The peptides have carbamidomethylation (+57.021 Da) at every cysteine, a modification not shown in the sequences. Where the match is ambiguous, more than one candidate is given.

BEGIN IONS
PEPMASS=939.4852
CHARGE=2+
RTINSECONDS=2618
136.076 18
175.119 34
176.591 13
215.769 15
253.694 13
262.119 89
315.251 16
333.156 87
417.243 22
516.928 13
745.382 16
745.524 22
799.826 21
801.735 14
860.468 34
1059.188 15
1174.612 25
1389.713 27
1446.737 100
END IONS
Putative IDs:
1. FNAVGGGTGSGLGCLLLER (0.90)
Elemental formula: C80H132N24O26S
Intensity explained: 70%
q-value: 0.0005
Organism: Toxoplasma gondii
Peptide ends: one end was not made by the enzyme
Residues the ladder does not order: F1-N2, G6-T8, G9-L12, G13-L16, L17-E18
Peak assignments: 175.12 y1, 262.12 b2, 333.16 b3, 417.24 y3, 860.47 y7, 1174.61 y11, 1389.71 y14, 1446.74 y15

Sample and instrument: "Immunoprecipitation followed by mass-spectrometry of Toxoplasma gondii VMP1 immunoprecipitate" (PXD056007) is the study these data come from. The material is from Toxoplasma gondii RH. The protease here was trypsin. Fragmentation by HCD; spectra measured on Q Exactive HF.